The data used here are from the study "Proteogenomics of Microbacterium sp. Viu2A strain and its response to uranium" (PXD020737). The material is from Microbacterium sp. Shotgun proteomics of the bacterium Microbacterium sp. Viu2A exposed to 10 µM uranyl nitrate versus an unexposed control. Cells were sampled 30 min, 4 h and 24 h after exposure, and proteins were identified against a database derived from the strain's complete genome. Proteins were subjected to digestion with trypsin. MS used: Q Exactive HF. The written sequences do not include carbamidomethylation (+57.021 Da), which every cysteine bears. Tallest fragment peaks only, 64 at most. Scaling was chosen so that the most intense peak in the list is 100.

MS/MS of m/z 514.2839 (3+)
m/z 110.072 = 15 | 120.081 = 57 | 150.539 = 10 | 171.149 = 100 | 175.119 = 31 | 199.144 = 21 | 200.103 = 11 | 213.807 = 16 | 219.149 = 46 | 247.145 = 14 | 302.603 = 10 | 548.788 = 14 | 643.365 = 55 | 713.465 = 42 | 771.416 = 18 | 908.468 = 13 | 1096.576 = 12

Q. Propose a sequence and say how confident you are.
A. VVFVTSHQAHFIR [very high, 99%]

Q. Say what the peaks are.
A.
175.119,y1
643.365,y5
771.416,y6
908.468,y7
1096.576,y9
548.788,y9++
199.144,b2
171.149,a2
200.103,int QA
219.149,int VF-CO
247.145,int VF
110.072,imm H
120.081,imm F

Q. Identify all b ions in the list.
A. b2.